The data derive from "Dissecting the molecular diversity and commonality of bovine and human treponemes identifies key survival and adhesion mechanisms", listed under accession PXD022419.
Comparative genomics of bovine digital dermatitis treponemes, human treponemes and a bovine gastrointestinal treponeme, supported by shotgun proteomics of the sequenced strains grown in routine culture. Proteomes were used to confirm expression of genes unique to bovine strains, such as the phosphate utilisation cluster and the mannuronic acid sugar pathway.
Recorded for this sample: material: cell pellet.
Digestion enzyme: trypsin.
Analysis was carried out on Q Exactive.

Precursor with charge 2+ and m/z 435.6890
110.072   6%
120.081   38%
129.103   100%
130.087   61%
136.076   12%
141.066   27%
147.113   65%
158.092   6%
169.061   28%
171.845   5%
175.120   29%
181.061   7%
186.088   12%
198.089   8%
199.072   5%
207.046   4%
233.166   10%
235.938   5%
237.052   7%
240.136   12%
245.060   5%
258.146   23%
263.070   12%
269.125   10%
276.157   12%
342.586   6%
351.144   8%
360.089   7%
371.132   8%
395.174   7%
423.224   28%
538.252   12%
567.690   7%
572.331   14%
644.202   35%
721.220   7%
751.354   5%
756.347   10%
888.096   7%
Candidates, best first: {"ANM(ox)DFEK": "almost certain"}
Chemical formula: C36H55N9O14S | Calculated mass: 869.3589 Da | Error: +5.2 ppm | Bond coverage: 5 of 6 | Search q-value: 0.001 | Observed mass: 869.363 Da | Residues the ladder does not order: A1-N2
Peak identities:
immonium F: 120.081
y1-H2O: 129.103
y1-NH3: 130.087
y1: 147.113
a2: 158.092
b2-NH3: 169.061
b2: 186.088
y2-H2O: 258.146
int M(ox)D: 263.070
b3-CH4SO: 269.125
y2: 276.157
y3: 423.224
y4: 538.252